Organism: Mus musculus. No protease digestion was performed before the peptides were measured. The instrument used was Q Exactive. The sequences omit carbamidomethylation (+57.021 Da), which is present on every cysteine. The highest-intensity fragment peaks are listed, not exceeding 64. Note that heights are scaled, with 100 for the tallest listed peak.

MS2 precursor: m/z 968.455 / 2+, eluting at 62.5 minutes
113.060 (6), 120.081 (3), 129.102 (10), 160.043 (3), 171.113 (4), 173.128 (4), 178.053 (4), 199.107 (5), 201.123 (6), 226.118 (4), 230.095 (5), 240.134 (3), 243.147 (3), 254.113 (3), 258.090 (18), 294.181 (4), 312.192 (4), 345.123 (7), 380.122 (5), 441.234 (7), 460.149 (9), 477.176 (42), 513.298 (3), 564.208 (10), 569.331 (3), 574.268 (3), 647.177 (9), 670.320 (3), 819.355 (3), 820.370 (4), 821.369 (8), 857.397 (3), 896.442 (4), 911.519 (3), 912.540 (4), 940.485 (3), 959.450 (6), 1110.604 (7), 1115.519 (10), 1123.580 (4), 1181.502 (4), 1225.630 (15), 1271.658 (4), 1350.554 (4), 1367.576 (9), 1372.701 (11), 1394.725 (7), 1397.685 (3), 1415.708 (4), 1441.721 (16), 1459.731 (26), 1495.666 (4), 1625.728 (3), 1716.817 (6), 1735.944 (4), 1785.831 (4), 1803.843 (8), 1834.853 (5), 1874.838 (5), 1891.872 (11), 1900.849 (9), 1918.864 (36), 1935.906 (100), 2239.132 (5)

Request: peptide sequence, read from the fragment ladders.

A precursor at m/z 968.455 with charge 2+ means a neutral mass of 1934.895 Da.

We read the y series from the C-terminus, starting from water plus a proton (19.018):
y? 380.122: +361.104 = unidentified residues
y? 477.176: +97.054 = P
y? 564.208: +87.032 = S
y? 1181.502: +617.294 = unidentified residues
y? 1367.576: +186.074 = W
y? 1495.666: +128.090 = K
y? 1834.853: +339.187 = unidentified residues
What remains between the final y ion and the whole peptide (MH+)? 101.05 = T

b series, N-terminal residue first, counted from a proton (1.007):
b2 199.107: +198.100 = tentatively P + T, order unknown
b3 312.192: +113.085 = L/I
b4 441.234: +129.042 = E
b5 569.331: +128.097 = K
b? 1110.604: +541.273 = unidentified residues
b? 1225.630: +115.026 = D
b? 1372.701: +147.071 = F
b? 1459.731: +87.030 = S
b? 1716.817: +257.086 = tentatively C(+57.02) + P, or E + Q, order unknown
b? 1803.843: +87.026 = S
From the final b ion to the full peptide (MH+, water subtracted): 114.05 = N

Between the cleavages of b 199.107 and y 1834.853, by the precursor mass: 97.05 = P
Between the cleavages of b 1110.604 and y 1181.502, by the precursor mass: 355.20 = unidentified residues
Between the cleavages of b 1716.817 and y 380.122, by the precursor mass: 160.03 = C(+57.02)

Putting the steps together: TPLEKW<gap 355.20>DFSPCSN. This is not a full sequence. Any L could be I.

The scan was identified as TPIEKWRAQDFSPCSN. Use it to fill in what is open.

355.20 = RAQ (calculated 355.197)
Peptide mass: 1934.894 Da (calculated).

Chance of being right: 0.99
Marked peaks: [(380.122, "y(3)"), (477.176, "y(4)"), (564.208, "y(5)"), (1181.502, "y(10)"), (1367.576, "y(11)"), (1495.666, "y(12)"), (1834.853, "y(15)"), (199.107, "b(2)"), (312.192, "b(3)"), (441.234, "b(4)"), (569.331, "b(5)"), (1110.604, "b(9)"), (1225.630, "b(10)"), (1372.701, "b(11)"), (1459.731, "b(12)"), (1716.817, "b(14)"), (1803.843, "b(15)"), (460.149, "y(4)-NH3"), (1350.554, "y(11)-NH3"), (294.181, "b(3)-H2O"), (1441.721, "b(12)-H2O"), (1785.831, "b(15)-H2O"), (171.113, "a(2)"), (959.450, "parent-H2O 2+"), (1935.906, "parent"), (230.095, "internal PC-CO"), (258.090, "internal PC"), (345.123, "internal SPC"), (120.081, "imm F")]